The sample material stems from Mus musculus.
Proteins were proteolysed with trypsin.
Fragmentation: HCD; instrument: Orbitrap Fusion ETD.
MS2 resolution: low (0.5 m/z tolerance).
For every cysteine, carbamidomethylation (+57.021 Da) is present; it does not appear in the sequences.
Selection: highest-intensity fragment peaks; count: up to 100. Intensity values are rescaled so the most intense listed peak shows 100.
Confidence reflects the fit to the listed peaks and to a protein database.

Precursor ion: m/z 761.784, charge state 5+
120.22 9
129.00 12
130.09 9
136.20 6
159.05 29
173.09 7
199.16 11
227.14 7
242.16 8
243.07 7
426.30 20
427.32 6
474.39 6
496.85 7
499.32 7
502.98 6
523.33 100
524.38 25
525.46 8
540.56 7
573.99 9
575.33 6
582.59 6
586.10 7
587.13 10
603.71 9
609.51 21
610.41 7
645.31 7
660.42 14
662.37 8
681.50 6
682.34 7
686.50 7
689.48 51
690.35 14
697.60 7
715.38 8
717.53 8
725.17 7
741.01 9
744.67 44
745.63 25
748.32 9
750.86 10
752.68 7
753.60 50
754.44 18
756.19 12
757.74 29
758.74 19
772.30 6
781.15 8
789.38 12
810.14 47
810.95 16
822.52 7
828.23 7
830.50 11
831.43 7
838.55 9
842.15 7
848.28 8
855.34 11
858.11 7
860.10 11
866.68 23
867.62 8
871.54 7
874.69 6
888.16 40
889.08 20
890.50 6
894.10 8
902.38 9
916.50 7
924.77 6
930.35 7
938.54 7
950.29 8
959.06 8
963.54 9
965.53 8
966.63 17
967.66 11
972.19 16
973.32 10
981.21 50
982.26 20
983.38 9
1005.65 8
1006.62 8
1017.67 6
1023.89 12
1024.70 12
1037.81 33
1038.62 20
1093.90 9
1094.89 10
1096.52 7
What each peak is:
* 426.30 = y4+
* 523.33 = y5+ +P
* 660.42 = y6+ +H
* 789.38 = y7+ +E
* 902.38 = y8+ +I
* 1017.67 = y9+ +D
* 573.99 = y10++ +E
* 609.51 = y11++ +A
* 689.48 = y12++ +C
* 753.60 = y13++ +Q
* 866.68 = y15++ +IL
* 499.32 = b4+
* 662.37 = b5+ +Y
* 963.54 = b8+ +DAD
* 888.16 = b15++
* 981.21 = b16++ +W
* 1037.81 = b17++ +I
* 645.31 = b5-NH3+
* 972.19 = b16-H2O++
* 810.14 = y14++ or b20+++
* 830.50 = b14++ or b7-H2O+
* 136.20 = Imm-Y
* 159.05 = Imm-W
* 427.32 = y4+ M+1
* 524.38 = y5+ M+1
Peptide call: IEQKYDADLENKLVDWIILQCAEDIEHPPPGR - 99%
Modifications: only the fixed ones
Molecular formula: C169H262N44O54S
Calculated monoisotopic mass: 3803.8829 Da
Bonds covered: 16 of 31